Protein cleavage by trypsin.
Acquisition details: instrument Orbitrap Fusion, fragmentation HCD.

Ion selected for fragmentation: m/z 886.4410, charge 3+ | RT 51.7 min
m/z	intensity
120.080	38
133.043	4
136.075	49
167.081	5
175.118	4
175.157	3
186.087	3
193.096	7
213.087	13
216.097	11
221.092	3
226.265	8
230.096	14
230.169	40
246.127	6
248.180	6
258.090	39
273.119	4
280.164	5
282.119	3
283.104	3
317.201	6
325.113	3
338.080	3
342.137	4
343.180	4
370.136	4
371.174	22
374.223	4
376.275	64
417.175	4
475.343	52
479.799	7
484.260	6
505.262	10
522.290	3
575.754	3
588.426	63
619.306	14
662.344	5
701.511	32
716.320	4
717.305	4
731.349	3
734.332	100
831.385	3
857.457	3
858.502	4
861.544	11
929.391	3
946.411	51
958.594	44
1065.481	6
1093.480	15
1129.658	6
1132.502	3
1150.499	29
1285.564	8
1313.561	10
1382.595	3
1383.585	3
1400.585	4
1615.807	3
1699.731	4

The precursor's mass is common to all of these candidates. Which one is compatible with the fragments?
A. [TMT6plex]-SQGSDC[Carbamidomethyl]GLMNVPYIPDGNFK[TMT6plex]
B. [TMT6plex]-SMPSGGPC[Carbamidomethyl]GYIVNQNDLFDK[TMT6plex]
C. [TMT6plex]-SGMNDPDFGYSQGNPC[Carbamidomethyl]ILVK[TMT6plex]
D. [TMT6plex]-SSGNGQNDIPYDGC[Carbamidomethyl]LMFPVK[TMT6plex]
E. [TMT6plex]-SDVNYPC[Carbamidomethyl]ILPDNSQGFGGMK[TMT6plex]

Choose C, [TMT6plex]-SGMNDPDFGYSQGNPC[Carbamidomethyl]ILVK[TMT6plex]. b and y ions matched in the spectrum: 2 for A, 2 for B, 20 for C, 3 for D and 3 for E.

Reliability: near certain, 99%
Peaks accounted for: 120.080 is immonium F | 133.043 is immonium C(cam) | 136.075 is immonium Y | 186.087 is internal-QG | 193.096 is internal-GY-CO | 213.087 is internal-DP | 216.097 is internal-SQ | 221.092 is internal-GY | 230.096 is internal-PC[Carbamidomethyl]-CO | 230.169 is cleaved tag | 258.090 is internal-PC[Carbamidomethyl] | 273.119 is internal-SQG | 317.201 is b1 | 371.174 is internal-PC[Carbamidomethyl]I | 374.223 is b2 | 376.275 is y1 | 417.175 is internal-PDFG | 475.343 is y2 | 479.799 is y6++ | 484.260 is internal-PC[Carbamidomethyl]IL | 505.262 is b3 | 588.426 is y3 | 619.306 is b4 | 701.511 is y4 | 716.320 is b5-H2O | 717.305 is b5-NH3 | 734.332 is b5 | 831.385 is b6 | 861.544 is y5 | 929.391 is b7-NH3 | 946.411 is b7 | 958.594 is y6 | 1065.481 is a8 | 1093.480 is b8 | 1129.658 is y8 | 1150.499 is b9 | 1285.564 is a10 | 1313.561 is b10 | 1382.595 is b11-H2O | 1400.585 is b11 | 1699.731 is b14